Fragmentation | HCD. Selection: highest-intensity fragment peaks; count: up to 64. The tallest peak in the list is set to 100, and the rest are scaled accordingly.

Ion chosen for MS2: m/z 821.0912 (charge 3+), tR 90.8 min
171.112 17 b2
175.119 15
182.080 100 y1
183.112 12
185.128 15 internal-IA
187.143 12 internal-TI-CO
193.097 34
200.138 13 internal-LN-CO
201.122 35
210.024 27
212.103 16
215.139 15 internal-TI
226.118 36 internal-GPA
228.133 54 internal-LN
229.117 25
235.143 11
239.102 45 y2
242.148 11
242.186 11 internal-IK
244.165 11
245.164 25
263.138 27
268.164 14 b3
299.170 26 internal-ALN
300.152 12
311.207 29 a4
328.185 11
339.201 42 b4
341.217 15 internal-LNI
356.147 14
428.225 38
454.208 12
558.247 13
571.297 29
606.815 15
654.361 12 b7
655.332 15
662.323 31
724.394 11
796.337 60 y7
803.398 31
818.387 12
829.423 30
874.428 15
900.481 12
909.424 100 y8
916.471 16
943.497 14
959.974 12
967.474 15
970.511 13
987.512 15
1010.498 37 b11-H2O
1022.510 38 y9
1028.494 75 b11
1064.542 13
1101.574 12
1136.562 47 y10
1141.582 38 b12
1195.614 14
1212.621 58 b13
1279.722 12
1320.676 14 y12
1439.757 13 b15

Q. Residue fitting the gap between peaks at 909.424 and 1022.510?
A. A gap of 113.086 fits leucine or isoleucine (L/I), residue mass 113.084.

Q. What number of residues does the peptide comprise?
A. Number of residues: 24.

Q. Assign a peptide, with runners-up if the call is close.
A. IGPAPAFTGDTIALNIIKGNEEGY [almost certain, 99%]